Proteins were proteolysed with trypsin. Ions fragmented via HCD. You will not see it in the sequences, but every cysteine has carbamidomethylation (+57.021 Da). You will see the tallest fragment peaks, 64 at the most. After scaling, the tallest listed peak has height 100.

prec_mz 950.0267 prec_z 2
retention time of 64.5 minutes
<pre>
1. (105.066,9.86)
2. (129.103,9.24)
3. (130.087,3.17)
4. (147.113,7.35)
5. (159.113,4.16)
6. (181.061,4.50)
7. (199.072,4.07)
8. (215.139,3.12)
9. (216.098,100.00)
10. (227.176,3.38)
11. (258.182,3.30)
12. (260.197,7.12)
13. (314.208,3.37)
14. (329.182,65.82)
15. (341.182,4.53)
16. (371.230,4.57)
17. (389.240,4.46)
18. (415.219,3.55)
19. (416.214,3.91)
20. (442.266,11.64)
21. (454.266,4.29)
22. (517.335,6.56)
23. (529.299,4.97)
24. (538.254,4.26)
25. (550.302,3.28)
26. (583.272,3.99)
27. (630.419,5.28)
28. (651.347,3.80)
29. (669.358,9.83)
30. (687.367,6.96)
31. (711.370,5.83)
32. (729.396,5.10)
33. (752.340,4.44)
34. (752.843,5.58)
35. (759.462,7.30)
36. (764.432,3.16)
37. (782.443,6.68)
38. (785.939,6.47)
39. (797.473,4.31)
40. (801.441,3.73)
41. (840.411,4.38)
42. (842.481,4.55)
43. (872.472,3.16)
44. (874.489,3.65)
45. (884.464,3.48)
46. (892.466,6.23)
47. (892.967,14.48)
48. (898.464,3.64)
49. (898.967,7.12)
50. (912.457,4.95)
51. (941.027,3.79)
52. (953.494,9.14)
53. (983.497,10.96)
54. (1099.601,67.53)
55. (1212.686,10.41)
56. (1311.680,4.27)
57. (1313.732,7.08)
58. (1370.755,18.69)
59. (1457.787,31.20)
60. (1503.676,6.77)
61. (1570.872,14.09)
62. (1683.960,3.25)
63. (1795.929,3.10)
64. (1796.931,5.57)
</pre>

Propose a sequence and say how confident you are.
SQILSGTLPQDELKELK (99%)

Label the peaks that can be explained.
147.11	y1
260.20	y2
389.24	y3
517.34	y4
630.42	y5
759.46	y6
874.49	y7
1099.60	y9
550.30	y9++
1212.69	y10
1313.73	y11
1370.76	y12
1457.79	y13
729.40	y13++
1570.87	y14
785.94	y14++
1683.96	y15
842.48	y15++
216.10	b2
329.18	b3
442.27	b4
529.30	b5
687.37	b7
129.10	y1-H2O
130.09	y1-NH3
371.23	y3-H2O
199.07	b2-NH3
669.36	b7-H2O
782.44	b8-H2O
941.03	p-H2O++
215.14	int TL
227.18	int IL
314.21	int ILS
583.27	int PQDEL
711.37	int PQDELK

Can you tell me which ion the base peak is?
It is b2 at m/z 216.098: the first 2 residues (SQ), charge 1+.

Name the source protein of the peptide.
Dedicator of cytokinesis protein 1 (DOCK1, Q14185), residues 130 to 146.